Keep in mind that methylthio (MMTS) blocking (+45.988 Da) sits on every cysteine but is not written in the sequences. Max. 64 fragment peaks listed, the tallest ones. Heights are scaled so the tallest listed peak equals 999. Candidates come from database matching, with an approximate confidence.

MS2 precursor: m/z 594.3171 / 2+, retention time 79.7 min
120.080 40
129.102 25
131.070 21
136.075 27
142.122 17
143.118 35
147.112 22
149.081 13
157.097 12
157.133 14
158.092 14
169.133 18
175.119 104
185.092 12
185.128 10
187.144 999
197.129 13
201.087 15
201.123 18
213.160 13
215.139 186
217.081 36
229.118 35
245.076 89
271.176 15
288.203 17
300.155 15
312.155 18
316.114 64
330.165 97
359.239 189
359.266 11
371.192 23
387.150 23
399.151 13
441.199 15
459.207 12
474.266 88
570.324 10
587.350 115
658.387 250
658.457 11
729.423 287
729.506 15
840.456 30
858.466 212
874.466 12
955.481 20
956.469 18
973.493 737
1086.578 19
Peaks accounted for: 157.133 is AL-CO internal, 158.092 is y1-NH3+, 175.119 is y1+, 185.128 is AL internal, 187.144 is a2+, 197.129 is b2-H2O+, 201.087 is EA internal, 201.123 is LD-CO internal, 215.139 is b2+, 217.081 is DE-CO internal, 229.118 is LD internal, 245.076 is DE internal, 271.176 is y2-NH3+, 288.203 is y2+, 300.155 is ALD internal, 312.155 is b3-H2O+, 316.114 is DEA internal, 330.165 is b3+, 359.239 is y3+, 371.192 is AALD internal, 387.150 is DEAA internal, 441.199 is b4-H2O+, 459.207 is b4+, 474.266 is y4+, 570.324 is y5-NH3+, 587.350 is y5+, 658.387 is y6+, 729.423 is y7+, 840.456 is y8-H2O+, 858.466 is y8+, 955.481 is y9-H2O+, 956.469 is y9-NH3+, 973.493 is y9+, 1086.578 is y10+
Suggested sequence: TLDEAALDAIR
Match confidence: near certain
Alternative assignments: none in contention
Elemental formula: C50H86N14O19; Precursor error: +0.2 ppm; Explained intensity: 92%; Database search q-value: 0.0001; Protein match: Uncharacterized protein (AXG93_4278s1050, A0A176W4H5); Protein positions: 710-720

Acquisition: Sample origin: Marchantia polymorpha. Digested with trypsin. Spectra from Orbitrap Exploris 480, fragmentation method HCD.